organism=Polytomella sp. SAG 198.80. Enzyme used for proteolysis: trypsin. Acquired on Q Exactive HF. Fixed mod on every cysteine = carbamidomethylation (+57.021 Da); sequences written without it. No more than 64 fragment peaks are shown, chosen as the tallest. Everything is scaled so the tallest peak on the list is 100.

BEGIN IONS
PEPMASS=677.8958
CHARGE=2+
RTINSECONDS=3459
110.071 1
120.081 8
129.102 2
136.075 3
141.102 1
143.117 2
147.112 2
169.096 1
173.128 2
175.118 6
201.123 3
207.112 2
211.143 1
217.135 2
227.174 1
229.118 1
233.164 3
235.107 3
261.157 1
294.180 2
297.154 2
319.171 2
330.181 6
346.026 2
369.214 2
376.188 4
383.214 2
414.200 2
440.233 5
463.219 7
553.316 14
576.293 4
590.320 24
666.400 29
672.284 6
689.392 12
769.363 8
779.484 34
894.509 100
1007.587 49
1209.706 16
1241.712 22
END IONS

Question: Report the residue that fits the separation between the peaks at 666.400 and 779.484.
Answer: The residue matching the gap of 113.084 is leucine or isoleucine (L/I), residue mass 113.084.

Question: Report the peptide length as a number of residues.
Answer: Its length is 11 residues.

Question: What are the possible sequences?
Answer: ISFLDILLQHR (very high, 99%)

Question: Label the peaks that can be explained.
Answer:
ion	m/z
y7	894.509
y8	1007.587
y6	779.484
y5	666.400
y4	553.316
b6	689.392
immonium F	120.081
int SFLD	463.219
b3-H2O	330.181
y1	175.118
y3	440.233
b5	576.293
b2	201.123
int SF	235.107
int FL-CO	233.164
a2	173.128
int SF-CO	207.112
int FL	261.157
int LD	229.118
int IL	227.174
immonium H	110.071

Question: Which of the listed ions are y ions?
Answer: y1, y3, y4, y5, y6, y7 and y8.

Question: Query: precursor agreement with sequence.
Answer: Using the theoretical m/z of 677.8957, one obtains an error of +0.1 ppm.

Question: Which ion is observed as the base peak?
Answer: Identity of m/z 894.509: y7 - the last 7 residues (DILLQHR), charge 1+.

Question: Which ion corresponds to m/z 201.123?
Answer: The peak at m/z 201.123 belongs to b2, i.e. the first 2 residues (IS), charge 1+.